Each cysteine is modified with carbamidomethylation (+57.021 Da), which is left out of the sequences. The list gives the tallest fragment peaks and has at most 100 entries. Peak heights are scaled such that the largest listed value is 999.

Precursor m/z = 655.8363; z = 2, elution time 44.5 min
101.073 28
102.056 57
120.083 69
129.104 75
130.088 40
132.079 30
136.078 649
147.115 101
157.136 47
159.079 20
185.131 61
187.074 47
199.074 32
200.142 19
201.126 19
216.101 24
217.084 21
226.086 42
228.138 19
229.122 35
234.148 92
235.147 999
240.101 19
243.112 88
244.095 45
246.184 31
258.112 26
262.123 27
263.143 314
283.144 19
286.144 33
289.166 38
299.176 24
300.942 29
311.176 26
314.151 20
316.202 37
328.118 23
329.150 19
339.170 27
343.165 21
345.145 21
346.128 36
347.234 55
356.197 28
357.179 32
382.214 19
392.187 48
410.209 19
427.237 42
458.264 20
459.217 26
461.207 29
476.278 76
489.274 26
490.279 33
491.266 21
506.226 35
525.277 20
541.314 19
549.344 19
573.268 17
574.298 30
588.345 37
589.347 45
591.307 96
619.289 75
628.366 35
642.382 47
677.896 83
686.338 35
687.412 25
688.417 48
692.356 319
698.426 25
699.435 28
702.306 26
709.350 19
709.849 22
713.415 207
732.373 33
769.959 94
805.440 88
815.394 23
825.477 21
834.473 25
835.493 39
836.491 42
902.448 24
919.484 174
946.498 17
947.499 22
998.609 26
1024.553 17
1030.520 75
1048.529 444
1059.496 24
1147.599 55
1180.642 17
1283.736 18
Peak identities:
mz,ion
147.115,y1
234.148,y2
347.234,y3
476.278,y4
591.307,y5
692.356,y6
805.440,y7
919.484,y8
1048.529,y9
1147.599,y10
574.298,y10²⁺
263.143,b2
392.187,b3
129.104,y1-H2O
130.088,y1-NH3
458.264,y4-H2O
1030.520,y9-H2O
235.147,a2
199.074,internal TD-H2O
200.142,internal NI-CO
201.126,internal LS
216.101,internal EN-CO
217.084,internal TD
226.086,internal EN-H2O
228.138,internal NI
229.122,internal VE
244.095,internal EN
328.118,internal TDE-H2O
339.170,internal ENI-H2O
343.165,internal VEN
346.128,internal TDE
357.179,internal ENI
459.217,internal ITDE
102.056,immonium E
136.078,immonium Y
Peptide matches:
1. YVENITDELSK (prob. 99%)
Modifications: none
Error: +13.6 ppm
Explained intensity: 65%
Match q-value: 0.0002
Taxon: Carnobacterium maltaromaticum
Residues whose order the peaks leave open: none

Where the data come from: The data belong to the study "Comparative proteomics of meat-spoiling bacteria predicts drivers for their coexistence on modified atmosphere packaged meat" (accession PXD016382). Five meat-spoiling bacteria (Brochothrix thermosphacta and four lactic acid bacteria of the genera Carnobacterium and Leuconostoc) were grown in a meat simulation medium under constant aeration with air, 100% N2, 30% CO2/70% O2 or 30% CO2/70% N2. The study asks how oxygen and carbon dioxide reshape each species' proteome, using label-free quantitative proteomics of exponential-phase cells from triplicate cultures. The sample: material: bacterial cells; medium: meat simulation medium; time: exponential growth phase. Cleaved with trypsin. Instrument: Q Exactive HF-X; fragmentation: HCD.